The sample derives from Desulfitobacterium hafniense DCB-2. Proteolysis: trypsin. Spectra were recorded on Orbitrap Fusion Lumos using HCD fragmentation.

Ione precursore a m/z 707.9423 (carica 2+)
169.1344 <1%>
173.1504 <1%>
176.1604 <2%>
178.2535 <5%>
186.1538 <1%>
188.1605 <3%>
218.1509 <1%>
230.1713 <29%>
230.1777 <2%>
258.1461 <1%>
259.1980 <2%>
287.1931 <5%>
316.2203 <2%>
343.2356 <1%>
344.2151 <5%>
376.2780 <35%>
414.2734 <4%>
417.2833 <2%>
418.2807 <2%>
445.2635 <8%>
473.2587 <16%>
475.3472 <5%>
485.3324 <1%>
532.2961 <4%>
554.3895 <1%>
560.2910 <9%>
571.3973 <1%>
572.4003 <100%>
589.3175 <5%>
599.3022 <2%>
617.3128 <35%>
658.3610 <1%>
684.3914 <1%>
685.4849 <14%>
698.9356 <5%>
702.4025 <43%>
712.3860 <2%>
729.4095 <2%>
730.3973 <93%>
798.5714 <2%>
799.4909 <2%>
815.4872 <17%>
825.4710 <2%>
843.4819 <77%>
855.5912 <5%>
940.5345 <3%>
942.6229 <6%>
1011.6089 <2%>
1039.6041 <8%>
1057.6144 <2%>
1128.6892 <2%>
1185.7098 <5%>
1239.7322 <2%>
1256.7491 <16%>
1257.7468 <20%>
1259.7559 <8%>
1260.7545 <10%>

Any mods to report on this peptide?
Yes: a TMT 6/10/11-plex tag on the N-terminus and a TMT 6/10/11-plex tag on K10.

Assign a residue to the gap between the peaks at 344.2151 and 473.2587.
Difference 129.0436, in line with glutamate (E) (residue mass 129.0426).

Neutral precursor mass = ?
Computed: 1413.870 Da. Method: (m/z − 1.00728) × 2.

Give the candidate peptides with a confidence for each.
1. [TMT6plex]-GGESGLIPVK[TMT6plex], probability 99%

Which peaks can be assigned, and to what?
376.2780: y1 | 475.3472: y2 | 572.4003: y3 | 685.4849: y4 | 798.5714: y5 | 855.5912: y6 | 942.6229: y7 | 1128.6892: y9 | 287.1931: b1 | 344.2151: b2 | 473.2587: b3 | 560.2910: b4 | 617.3128: b5 | 730.3973: b6 | 843.4819: b7 | 940.5345: b8 | 1039.6041: b9 | 554.3895: y3-H2O | 599.3022: b5-H2O | 712.3860: b6-H2O | 825.4710: b7-H2O | 259.1980: a1 | 316.2203: a2 | 445.2635: a3 | 532.2961: a4 | 589.3175: a5 | 702.4025: a6 | 815.4872: a7 | 1011.6089: a9 | 698.9356: prec-H2O++ | 258.1461: SGL internal | 230.1713: intact tag

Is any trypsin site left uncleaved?
Zero missed sites.

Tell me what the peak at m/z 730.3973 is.
What appears at m/z 730.3973 is b6, namely the first 6 residues (GGESGL), charge 1+.